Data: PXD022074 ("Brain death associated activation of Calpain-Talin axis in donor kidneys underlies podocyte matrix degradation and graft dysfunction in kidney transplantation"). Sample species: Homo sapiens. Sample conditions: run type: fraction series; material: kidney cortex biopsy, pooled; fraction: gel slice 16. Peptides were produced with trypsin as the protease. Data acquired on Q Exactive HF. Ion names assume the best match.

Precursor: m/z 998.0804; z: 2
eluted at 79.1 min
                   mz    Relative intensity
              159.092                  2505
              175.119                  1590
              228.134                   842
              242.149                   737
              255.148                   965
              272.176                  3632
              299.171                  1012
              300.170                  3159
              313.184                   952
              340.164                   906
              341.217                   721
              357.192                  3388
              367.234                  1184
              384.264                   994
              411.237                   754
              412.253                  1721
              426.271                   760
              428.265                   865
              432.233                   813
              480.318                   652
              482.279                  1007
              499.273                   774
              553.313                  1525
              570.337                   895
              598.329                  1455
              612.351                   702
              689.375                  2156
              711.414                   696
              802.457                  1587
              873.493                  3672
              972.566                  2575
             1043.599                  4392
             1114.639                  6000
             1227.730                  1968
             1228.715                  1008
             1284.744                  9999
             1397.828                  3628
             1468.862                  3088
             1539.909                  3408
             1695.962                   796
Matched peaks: y1 at 175.12 | y3 at 432.23 | y6 at 689.38 | y7 at 802.46 | y8 at 873.49 | y9 at 972.57 | y10 at 1043.60 | y11 at 1114.64 | y12 at 1227.73 | y13 at 1284.74 | y14 at 1397.83 | y15 at 1468.86 | y16 at 1539.91 | b2 at 300.17 | b3 at 357.19 | b6 at 598.33 | b7 at 711.41 | a2 at 272.18 | a6 at 570.34 | internal GVA at 228.13 | internal VAA at 242.15 | internal GVAA at 299.17 | internal LGVA at 341.22 | Imm-W at 159.09
Suggested sequence: WLGVAALGLAAVALGTVAWR, confident
Modifications: none | Molecular formula: C95H151N25O22 | Calculated monoisotopic mass: 1994.1466 Da | Precursor error: -0.2 ppm | Explained intensity: 80% | From protein: Mitochondrial amidoxime reducing component 2 (MTARC2, Q969Z3) | Protein positions: 22-41 | Species: Homo sapiens | Neutral mass: 1994.146 Da